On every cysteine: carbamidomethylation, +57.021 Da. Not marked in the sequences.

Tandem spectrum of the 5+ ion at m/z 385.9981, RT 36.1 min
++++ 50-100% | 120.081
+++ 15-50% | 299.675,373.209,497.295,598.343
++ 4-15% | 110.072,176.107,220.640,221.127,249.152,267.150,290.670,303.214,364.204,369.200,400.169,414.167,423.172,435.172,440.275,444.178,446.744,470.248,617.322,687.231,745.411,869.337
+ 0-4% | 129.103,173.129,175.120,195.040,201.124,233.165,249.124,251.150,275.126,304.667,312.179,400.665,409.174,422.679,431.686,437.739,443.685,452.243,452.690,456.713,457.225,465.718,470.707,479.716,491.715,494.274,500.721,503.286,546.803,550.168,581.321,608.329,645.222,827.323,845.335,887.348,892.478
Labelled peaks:
mz,ion
303.214,y2
440.275,y3
220.640,y3²⁺
497.295,y4
249.152,y4²⁺
598.343,y5
299.675,y5²⁺
745.411,y6
373.209,y6²⁺
892.478,y7
446.744,y7²⁺
503.286,y8²⁺
546.803,y9²⁺
129.103,y1-H2O
581.321,y5-NH3
290.670,y5-H2O²⁺
364.204,y6-H2O²⁺
437.739,y7-H2O²⁺
409.174,b8-NH3²⁺
452.690,b9-NH3²⁺
173.129,internal-LS-CO
201.124,internal-LS
221.127,internal-FT-CO
249.124,internal-FT
251.150,internal-HL
275.126,internal-HH
110.072,imm. H
120.081,imm. F
Leading candidate: NGGSMHHLSLFFTGHRK
Match confidence: 0.99
Mass error: +3.2 ppm | Stretches of unproven order: N1-L8, R16-K17

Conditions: The biological material was derived from Homo sapiens. The digesting enzyme was trypsin. The technique used to fragment the peptides was HCD.